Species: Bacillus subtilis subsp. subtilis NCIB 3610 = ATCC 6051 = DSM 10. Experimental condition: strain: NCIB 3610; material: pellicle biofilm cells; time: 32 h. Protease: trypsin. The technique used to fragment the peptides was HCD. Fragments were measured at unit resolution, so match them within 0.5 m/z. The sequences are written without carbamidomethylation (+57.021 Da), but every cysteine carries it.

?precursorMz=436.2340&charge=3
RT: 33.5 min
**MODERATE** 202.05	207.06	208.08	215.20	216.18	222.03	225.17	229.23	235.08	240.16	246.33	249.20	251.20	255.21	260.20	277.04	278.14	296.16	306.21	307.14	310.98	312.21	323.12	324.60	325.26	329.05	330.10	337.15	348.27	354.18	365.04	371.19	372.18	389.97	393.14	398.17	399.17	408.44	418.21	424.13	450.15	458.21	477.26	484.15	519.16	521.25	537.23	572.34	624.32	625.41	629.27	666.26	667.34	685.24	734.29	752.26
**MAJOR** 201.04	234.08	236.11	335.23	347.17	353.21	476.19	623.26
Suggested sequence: EKLPSEFELSK
Confidence: confident
Mods: none
Calculated monoisotopic mass: 1305.6816 Da
Cleavages seen: 6 of 10
Protein match: Uncharacterized HTH-type transcriptional regulator YmfC (ymfC, O31761)
Protein positions: 31-41
Neutral mass: 1305.680 Da
Residues the ladder does not order: E1-L3, P4-S5, S10-K11
Peak labels:
m/z 234.08: y2
m/z 312.21: y5(2+)
m/z 347.17: y3
m/z 353.21: b3-H2O
m/z 371.19: b3
m/z 476.19: y4
m/z 477.26: y4 13C
m/z 537.23: b9(2+)
m/z 623.26: y5
m/z 624.32: y5 13C
m/z 666.26: b6-H2O
m/z 752.26: y6